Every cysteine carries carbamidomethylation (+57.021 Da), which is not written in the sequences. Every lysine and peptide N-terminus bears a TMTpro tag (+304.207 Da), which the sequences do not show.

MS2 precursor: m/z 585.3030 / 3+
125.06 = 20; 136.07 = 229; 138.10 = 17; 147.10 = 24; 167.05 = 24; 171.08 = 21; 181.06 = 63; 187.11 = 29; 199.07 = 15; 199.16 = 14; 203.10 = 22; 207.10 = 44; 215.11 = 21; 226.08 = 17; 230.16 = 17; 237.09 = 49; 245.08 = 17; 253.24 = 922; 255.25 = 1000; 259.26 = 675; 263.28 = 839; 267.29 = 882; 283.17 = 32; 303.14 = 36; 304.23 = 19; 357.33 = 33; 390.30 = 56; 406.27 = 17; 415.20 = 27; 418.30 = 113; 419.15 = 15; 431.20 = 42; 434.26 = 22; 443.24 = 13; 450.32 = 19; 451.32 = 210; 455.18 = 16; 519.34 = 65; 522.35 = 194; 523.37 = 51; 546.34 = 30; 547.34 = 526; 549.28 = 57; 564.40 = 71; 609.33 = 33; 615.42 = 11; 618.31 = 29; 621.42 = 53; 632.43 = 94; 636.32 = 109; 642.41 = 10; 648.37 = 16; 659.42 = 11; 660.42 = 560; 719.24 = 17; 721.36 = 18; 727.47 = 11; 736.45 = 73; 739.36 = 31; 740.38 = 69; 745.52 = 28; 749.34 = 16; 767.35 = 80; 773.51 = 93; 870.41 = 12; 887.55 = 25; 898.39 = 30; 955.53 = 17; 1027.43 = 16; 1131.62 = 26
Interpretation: EDSMMEYLK [90%]
Precursor error: -2.9 ppm | Intensity explained: 11% | Cleavages seen: 8 of 8 | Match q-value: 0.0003 | Measured neutral mass: 1752.887 Da
Assigned peaks: y(1) at 451.32; y(2) at 564.40; y(3) at 727.47; b(1) at 434.26; b(2) at 549.28; b(3) at 636.32; b(4) at 767.35; b(5) at 898.39; b(6) at 1027.43; b(4)-H2O at 749.34; a(4) at 739.36; imm(Y) at 136.07

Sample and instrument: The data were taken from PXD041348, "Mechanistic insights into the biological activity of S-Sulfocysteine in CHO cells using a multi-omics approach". The biological source of the sample is Cricetulus griseus. Recorded for this sample: run type: fraction series; strain: CHO-K1 GS; material: cells; extract: tryptic peptides, high pH reversed-phase fraction; fraction: fraction 2. The digesting enzyme was trypsin. Data acquired on timsTOF Pro.